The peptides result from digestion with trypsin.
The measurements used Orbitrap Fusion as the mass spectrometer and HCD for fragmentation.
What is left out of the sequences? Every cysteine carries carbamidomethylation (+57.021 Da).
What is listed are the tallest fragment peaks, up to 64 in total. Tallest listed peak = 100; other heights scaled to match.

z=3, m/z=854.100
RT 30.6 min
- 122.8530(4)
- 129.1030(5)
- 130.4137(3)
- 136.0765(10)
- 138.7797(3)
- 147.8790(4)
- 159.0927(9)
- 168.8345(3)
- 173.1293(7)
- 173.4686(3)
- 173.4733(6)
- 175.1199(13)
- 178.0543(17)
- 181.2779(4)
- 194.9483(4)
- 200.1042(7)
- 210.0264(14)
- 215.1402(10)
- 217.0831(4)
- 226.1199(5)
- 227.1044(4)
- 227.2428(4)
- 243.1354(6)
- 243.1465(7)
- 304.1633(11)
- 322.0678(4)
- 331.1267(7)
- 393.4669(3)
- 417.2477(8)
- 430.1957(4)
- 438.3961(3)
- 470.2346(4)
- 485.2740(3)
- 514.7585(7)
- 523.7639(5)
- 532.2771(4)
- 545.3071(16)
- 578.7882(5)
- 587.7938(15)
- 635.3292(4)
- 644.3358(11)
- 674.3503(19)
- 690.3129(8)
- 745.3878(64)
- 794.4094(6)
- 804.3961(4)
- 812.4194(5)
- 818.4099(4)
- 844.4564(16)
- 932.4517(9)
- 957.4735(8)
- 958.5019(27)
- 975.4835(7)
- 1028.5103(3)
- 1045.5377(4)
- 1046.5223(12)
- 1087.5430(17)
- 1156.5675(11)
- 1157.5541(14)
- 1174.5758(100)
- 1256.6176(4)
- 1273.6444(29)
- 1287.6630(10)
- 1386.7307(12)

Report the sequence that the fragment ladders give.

The precursor is at m/z 854.100, its charge is 3+, and its neutral mass is 2559.278 Da.

Take water plus a proton (19.018) as the start and read the y series from the C-terminus:
y1 175.1199: +156.1021 = R
y2 304.1633: +129.0434 = E
y3 417.2477: +113.0844 = L/I
y4 545.3071: +128.0594 = Q
y5 674.3503: +129.0432 = E
y6 745.3878: +71.0375 = A
y7 844.4564: +99.0686 = V
y8 958.5019: +114.0455 = N
y9 1087.5430: +129.0411 = E
y11 1273.6444: +186.1014 = possibly S + V (order not shown)
Step from the last y ion to MH+: 1286.64 = an unresolved gap

With a proton (1.007) as the starting point, the b ladder from the N-terminus reads:
b2 243.1354: +242.1281 = possibly E + L/I, or K + N (order not shown)
b4 485.2740: +242.1386 = possibly E + L/I, or K + N (order not shown)
b ion 812.4194: +327.1454 = an unresolved gap
b ion 975.4835: +163.0641 = Y
b ion 1046.5223: +71.0388 = A
b ion 1174.5758: +128.0535 = Q
b ion 1287.6630: +113.0872 = L/I
b ion 1386.7307: +99.0677 = V

b 1386.7307 plus y 1087.5430 differs from the neutral mass plus two protons by 87.02 = S

Combined: [gap 242.1281][gap 242.1386][gap 327.1454]YAQLVSENVAEQLER. These steps give only the mass of each gap. Mass does not tell L from I, so L stands for either.

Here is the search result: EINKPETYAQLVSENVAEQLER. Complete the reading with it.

- EI: calculated 242.127, observed 242.1281
- NK: calculated 242.138, observed 242.1386
- PET: calculated 327.143, observed 327.1454
Peptide mass: 2559.282 Da (calculated).

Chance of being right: 0.99
Peak annotations:
  175.1199 y1 +R
  304.1633 y2 +E
  417.2477 y3 +L
  545.3071 y4 +Q
  674.3503 y5 +E
  745.3878 y6 +A
  844.4564 y7 +V
  958.5019 y8 +N
  1087.5430 y9 +E
  1273.6444 y11 +VS
  243.1354 b2 +EI
  485.2740 b4 +NK
  812.4194 b7 +PET
  975.4835 b8 +Y
  1046.5223 b9 +A
  523.7639 b9^2
  1174.5758 b10 +Q
  587.7938 b10^2
  1287.6630 b11 +L
  644.3358 b11^2
  1386.7307 b12 +V
  1256.6176 y11-NH3
  794.4094 b7-H2O
  957.4735 b8-H2O
  1028.5103 b9-H2O
  514.7585 b9-H2O^2
  1156.5675 b10-H2O
  1157.5541 b10-NH3
  578.7882 b10-H2O^2
  635.3292 b11-H2O^2
  215.1402 a2
  200.1042 int. AQ
  217.0831 int. SE
  227.1044 int. PE
  243.1465 int. NK
  331.1267 int. SEN
  430.1957 int. VSEN
  690.3129 int. PETYAQ
  136.0765 imm(Y)